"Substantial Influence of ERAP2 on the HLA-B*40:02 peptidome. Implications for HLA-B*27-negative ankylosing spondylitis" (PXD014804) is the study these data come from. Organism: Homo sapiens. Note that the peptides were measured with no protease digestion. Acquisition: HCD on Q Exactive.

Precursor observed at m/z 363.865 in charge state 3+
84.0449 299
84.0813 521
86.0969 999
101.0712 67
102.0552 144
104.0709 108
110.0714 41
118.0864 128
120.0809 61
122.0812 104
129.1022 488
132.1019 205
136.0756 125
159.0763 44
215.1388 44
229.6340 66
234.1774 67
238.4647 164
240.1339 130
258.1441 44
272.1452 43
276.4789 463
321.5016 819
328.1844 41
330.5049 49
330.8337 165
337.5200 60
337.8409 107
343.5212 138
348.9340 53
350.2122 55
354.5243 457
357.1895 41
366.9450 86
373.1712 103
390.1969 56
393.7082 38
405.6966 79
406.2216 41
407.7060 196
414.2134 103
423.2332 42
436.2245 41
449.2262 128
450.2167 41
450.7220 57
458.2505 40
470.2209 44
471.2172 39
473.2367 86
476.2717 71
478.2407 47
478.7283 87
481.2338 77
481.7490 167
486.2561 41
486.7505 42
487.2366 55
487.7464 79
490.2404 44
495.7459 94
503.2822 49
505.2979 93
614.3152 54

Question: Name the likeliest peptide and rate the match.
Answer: KEDIQKETV, very high, 99%

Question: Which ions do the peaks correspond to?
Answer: imm(L/I) 86.0969, imm(K-17) 84.0813, imm(E-18) 84.0449, imm(E) 102.0552, b2-18 240.1339, y1 118.0864, b3 373.1712, y4 476.2717, imm(Q) 101.0712, y4-18^2 229.6340, b5 614.3152, b8-17^2 478.2407, b2 258.1441, b8^2 486.7505, b7^2 436.2245, b4 486.2561